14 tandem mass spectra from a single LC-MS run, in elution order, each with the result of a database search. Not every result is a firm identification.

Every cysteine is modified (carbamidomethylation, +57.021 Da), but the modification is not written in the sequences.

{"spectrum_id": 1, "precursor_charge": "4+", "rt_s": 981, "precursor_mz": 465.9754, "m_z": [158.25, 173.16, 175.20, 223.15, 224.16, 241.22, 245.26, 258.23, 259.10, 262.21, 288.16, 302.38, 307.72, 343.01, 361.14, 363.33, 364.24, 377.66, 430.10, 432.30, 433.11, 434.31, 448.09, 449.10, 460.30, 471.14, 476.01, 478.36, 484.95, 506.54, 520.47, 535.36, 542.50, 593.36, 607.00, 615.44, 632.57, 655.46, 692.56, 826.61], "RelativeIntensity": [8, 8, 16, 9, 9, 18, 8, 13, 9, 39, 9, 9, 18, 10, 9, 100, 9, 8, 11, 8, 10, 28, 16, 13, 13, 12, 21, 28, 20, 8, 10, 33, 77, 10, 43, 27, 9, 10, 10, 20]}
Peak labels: 175.20 y1+ +R, 262.21 y2+ +S, 363.33 y3+ +T, 478.36 y4+ +D, 535.36 y5+ +G, 258.23 b2+ +TR, 434.31 b7++, 484.95 b8++ +T, 542.50 b9++ +D, 607.00 b10++ +E, 692.56 b12++ +NG, 158.25 y1-NH3+, 173.16 y3-H2O++, 460.30 y4-H2O+, 241.22 b2-NH3+, 476.01 b8-H2O++, 364.24 y3+ M+1
Proposed peptide: TRPLRENTDENGDTSR (confident, 99%)
Backbone bonds with an ion: 10 of 15

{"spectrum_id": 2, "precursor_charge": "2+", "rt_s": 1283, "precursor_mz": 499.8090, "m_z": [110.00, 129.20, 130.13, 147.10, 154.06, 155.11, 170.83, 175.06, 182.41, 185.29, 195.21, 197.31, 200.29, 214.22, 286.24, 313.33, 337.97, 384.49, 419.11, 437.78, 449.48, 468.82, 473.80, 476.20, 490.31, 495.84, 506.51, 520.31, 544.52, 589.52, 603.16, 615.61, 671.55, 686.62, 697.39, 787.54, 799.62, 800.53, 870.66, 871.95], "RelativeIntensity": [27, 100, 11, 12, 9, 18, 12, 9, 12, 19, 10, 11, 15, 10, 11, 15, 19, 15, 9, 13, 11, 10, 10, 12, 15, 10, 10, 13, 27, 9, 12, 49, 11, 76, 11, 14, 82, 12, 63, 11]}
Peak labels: 544.52 y4+, 615.61 y5+ +A, 686.62 y6+ +A, 799.62 y7+ +I, 870.66 y8+ +A, 200.29 b2+ +KA, 313.33 b3+ +I, 384.49 b4+ +A, 800.53 y7+ M+1
Proposed peptide: KAIAAQIQR (confident, 99%)
Backbone bonds with an ion: 5 of 8

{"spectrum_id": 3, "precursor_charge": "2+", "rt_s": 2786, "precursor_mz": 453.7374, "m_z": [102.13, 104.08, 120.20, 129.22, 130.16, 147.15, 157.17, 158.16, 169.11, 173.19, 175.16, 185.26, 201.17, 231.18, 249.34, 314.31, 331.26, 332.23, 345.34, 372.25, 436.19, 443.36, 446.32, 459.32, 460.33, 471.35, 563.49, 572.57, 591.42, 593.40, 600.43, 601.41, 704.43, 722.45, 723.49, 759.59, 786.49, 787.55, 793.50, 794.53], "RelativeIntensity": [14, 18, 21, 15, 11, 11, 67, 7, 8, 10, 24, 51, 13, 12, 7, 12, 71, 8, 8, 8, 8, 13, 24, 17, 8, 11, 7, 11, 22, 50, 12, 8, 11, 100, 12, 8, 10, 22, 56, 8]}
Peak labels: 175.16 y1+ +R, 331.26 y3+ +GV, 446.32 y4+ +D, 593.40 y5+ +F, 722.45 y6+ +E, 793.50 y7+ +A, 185.26 b2+ +LA, 314.31 b3+ +E, 443.36 b4-H2O+, 157.17 a2+ or y1-H2O+, 704.43 y6-H2O+ or a7+, 120.20 Imm-F, 723.49 y6+ M+1, 794.53 y7+ M+1
Proposed peptide: LAEFDGVR (confident, 99%)
Backbone bonds with an ion: 6 of 7

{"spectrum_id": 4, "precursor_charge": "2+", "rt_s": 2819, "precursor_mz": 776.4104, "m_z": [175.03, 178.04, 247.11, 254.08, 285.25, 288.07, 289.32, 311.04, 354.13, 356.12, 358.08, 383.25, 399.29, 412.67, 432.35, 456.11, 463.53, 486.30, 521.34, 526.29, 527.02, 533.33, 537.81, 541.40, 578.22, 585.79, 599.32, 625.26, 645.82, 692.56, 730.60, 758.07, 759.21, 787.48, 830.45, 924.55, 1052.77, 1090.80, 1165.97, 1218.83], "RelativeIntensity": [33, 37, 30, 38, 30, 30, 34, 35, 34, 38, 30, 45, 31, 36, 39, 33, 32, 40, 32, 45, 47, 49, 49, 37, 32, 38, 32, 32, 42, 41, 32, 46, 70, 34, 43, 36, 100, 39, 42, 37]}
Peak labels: 730.60 y6+, 787.48 y7+ +G, 924.55 y8+ +H, 1052.77 y10+ +GA, 527.02 y10++, 1165.97 y11+ +L, 288.07 b3+ +SAE
Proposed peptide: SAEVLGAHGVVVEER (confident, 99%)
Backbone bonds with an ion: 6 of 14

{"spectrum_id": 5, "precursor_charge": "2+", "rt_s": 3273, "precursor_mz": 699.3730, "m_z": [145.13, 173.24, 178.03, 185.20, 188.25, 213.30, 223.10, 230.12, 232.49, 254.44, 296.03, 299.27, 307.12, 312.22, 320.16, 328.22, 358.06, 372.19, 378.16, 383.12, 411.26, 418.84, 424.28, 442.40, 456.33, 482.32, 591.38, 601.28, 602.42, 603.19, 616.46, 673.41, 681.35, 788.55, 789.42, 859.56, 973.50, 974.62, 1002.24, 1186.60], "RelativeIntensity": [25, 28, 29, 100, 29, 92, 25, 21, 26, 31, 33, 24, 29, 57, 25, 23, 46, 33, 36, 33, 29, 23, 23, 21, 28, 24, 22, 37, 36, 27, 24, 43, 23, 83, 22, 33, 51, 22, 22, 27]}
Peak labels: 602.42 y6+, 673.41 y7+ +A, 788.55 y8+ +D, 859.56 y9+ +A, 973.50 y10+ +N, 213.30 b2+ +VL, 312.22 b3+ +V, 185.20 a2+, 789.42 y8+ M+1, 974.62 y10+ M+1
Proposed peptide: VLVLNADAPDGSAR (confident, 99%)
Backbone bonds with an ion: 7 of 13

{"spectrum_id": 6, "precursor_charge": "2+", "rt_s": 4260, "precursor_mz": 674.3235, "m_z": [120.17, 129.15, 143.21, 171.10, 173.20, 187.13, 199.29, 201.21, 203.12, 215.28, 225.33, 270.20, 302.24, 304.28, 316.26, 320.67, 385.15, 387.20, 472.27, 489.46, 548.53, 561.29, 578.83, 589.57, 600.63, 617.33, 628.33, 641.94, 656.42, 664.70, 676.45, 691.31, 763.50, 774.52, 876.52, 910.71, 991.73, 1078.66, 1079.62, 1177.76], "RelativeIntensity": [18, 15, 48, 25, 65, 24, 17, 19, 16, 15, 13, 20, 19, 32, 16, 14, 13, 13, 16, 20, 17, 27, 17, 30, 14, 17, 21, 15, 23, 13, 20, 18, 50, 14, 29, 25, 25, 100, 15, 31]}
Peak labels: 304.28 y2+ +ER, 561.29 y5+ +AAD, 676.45 y6+ +D, 763.50 y7+ +S, 876.52 y8+ +L, 991.73 y9+ +D, 1078.66 y10+ +S, 1177.76 y11+ +V, 589.57 y11++, 171.10 b2+ +GL, 270.20 b3+ +V, 472.27 b5+ +SD, 143.21 a2+, 1079.62 y10+ M+1
Proposed peptide: GLVSDLSDAADER (confident, 99%)
Backbone bonds with an ion: 8 of 12

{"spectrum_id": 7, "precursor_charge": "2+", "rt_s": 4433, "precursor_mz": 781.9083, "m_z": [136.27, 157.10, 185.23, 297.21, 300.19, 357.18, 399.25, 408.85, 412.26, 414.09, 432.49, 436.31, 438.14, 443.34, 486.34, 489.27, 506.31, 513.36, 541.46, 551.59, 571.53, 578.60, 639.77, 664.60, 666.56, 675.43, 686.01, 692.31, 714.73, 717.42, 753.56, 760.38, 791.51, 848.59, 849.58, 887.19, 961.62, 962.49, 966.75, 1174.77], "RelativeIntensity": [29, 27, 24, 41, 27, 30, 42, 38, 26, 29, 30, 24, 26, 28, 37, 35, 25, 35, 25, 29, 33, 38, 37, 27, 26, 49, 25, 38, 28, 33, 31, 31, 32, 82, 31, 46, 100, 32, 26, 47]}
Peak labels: 506.31 y4+, 664.60 y6+ +AS, 848.59 y8+ +AL, 961.62 y9+ +I, 1174.77 y11+ +NV, 185.23 b2+ +AL, 486.34 b5-NH3+, 157.10 a2+, 849.58 y8+ M+1, 962.49 y9+ M+1
Proposed peptide: ALGM(ox)NVIALASTEEK (probable, 90%)
Backbone bonds with an ion: 6 of 14

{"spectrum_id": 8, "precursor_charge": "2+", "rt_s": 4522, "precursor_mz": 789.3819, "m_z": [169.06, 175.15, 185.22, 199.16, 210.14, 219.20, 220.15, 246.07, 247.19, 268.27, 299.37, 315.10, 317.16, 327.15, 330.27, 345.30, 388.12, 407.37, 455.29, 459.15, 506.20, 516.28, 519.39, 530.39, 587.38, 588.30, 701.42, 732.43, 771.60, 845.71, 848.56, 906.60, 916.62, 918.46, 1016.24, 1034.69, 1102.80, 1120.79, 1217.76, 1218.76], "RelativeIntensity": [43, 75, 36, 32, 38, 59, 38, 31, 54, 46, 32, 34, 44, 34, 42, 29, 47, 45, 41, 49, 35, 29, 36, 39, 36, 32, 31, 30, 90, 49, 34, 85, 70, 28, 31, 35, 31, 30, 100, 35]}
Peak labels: 175.15 y1+ +R, 246.07 y2+ +A, 587.38 y5+ +IDI, 906.60 y8+ +GFD, 1034.69 y9+ +Q, 317.16 b4+, 516.28 a6+
Proposed peptide: GSDGQVQGFDIDIAR (probable, 90%)
Backbone bonds with an ion: 6 of 14

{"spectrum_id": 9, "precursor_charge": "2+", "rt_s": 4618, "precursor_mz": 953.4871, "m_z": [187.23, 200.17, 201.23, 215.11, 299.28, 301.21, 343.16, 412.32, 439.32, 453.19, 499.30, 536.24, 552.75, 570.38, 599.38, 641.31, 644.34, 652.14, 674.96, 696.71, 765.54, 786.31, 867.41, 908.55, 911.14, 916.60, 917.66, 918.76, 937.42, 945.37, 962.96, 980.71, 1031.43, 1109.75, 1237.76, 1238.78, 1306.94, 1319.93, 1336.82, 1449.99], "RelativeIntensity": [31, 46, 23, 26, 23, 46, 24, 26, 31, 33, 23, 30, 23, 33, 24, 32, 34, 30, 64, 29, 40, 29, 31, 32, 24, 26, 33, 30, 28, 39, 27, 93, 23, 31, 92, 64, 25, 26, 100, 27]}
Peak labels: 439.32 y3+ +YTR, 696.71 y5+ +QE, 980.71 y8+ +GNL, 1109.75 y9+ +E, 1237.76 y10+ +Q, 1336.82 y11+ +V, 1449.99 y12+ +L, 570.38 b6+, 1319.93 y11-NH3+, 908.55 b9-H2O+, 200.17 a3+, 1238.78 y10+ M+1
Proposed peptide: GVATQLVQEGNLQEYTR (probable, 90%)
Backbone bonds with an ion: 7 of 16

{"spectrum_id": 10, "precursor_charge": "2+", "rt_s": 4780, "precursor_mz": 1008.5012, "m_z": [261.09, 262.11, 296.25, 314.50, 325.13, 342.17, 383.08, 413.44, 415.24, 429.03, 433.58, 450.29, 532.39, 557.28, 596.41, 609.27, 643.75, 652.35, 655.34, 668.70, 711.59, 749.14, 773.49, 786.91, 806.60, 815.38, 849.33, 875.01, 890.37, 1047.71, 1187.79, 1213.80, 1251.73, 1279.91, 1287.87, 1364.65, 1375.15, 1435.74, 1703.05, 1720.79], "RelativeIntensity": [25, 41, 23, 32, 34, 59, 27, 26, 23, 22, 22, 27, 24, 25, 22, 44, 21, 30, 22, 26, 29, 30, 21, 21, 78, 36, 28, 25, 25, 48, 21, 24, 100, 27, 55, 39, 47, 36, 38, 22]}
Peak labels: 262.11 y2+ +DK, 1047.71 y10+, 1251.73 y12+ +GM(ox), 1364.65 y13+ +I, 1703.05 y17+, 314.50 b3+ +EAL, 652.35 b7+, 296.25 b3-H2O+, 450.29 b5-H2O+
Proposed peptide: EALGPALIGM(ox)DASEQAAIDK (probable, 90%)
Backbone bonds with an ion: 5 of 19

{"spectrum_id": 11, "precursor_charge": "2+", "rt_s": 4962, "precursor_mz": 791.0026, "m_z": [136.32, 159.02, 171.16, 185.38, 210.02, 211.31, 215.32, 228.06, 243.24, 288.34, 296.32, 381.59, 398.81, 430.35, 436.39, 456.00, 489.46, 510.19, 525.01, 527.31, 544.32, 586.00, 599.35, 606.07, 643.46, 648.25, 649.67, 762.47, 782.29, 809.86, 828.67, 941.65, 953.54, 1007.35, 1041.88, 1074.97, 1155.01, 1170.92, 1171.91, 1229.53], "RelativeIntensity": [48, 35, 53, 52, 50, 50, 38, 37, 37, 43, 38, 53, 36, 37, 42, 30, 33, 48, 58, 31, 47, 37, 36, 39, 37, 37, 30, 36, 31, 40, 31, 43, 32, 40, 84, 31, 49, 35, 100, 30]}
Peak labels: 1041.88 y9+, 1155.01 y10+ +I, 243.24 b2+ +EL, 215.32 a2+, 782.29 precursor-H2O++
Proposed peptide: ELALITLQKPIITK (possible, 60%)

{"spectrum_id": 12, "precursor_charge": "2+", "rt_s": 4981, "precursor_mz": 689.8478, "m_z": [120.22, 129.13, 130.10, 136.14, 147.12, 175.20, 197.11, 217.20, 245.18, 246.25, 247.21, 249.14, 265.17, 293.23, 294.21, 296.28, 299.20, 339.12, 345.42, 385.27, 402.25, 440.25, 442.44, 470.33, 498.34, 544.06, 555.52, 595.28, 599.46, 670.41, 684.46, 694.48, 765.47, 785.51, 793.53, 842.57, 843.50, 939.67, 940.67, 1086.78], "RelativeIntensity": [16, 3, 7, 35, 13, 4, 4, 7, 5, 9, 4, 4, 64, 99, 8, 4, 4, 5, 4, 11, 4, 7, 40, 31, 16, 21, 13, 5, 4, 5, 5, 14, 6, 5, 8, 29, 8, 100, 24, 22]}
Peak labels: 147.12 y1+ +K, 246.25 y2+ +V, 345.42 y3+ +V, 442.44 y4+ +P, 555.52 y5+ +L, 670.41 y6+ +D, 785.51 y7+ +D, 842.57 y8+ +G, 939.67 y9+ +P, 470.33 y9++, 1086.78 y10+ +F, 544.06 y10++, 293.23 b2+ +YE, 440.25 b3+ +F, 129.13 y1-H2O+, 130.10 y1-NH3+, 599.46 y11-H2O++, 265.17 a2+, 120.22 Imm-F, 843.50 y8+ M+1, 940.67 y9+ M+1
Proposed peptide: YEFPGDDLPVVK (confident, 99%)
Backbone bonds with an ion: 10 of 11

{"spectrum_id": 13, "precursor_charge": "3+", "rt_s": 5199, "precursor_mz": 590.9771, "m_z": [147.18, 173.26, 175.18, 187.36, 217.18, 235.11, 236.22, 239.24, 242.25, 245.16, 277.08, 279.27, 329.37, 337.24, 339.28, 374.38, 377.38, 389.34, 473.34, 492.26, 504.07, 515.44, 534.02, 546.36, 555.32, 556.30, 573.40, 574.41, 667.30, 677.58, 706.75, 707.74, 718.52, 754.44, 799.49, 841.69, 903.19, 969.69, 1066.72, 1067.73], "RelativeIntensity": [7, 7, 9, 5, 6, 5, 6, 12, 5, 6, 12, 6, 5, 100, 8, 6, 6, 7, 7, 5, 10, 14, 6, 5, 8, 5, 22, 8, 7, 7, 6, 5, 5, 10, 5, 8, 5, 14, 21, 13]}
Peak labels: 175.18 y1+ +R, 389.34 y3+ +TL, 504.07 y4+ +D, 667.30 y5+ +Y, 754.44 y6+ +S, 841.69 y7+ +S, 969.69 y9+ +GA, 1066.72 y10+ +P, 534.02 y10++, 1067.73 y10+ M+1
Proposed peptide: LPFPHIPGASSYDTLR (confident, 99%)
Backbone bonds with an ion: 8 of 15

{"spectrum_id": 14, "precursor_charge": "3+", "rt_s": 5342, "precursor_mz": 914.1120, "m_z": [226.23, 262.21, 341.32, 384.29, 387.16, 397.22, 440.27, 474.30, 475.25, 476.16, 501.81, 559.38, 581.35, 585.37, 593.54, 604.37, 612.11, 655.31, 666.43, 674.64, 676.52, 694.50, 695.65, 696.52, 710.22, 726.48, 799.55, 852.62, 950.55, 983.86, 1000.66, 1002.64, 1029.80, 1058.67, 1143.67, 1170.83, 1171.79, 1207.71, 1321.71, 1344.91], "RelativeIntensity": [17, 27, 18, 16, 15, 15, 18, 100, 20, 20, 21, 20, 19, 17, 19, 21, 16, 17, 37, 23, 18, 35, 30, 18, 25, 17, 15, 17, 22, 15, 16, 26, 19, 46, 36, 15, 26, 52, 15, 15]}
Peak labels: 262.21 y2+ +DK, 474.30 y4+ +PD, 950.55 y8+, 1321.71 y12+, 581.35 b5+, 694.50 b6+ +L, 676.52 b6-H2O+, 1002.64 b10-H2O+, 475.25 y4+ M+1
Proposed peptide: IGWHSLPGATVDNAGSVQFESLPDDK (probable, 90%)
Backbone bonds with an ion: 6 of 25

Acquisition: Enzymatic digestion was performed using trypsin. Frag. method: HCD. The fragment scans are low resolution (about ±0.5 m/z).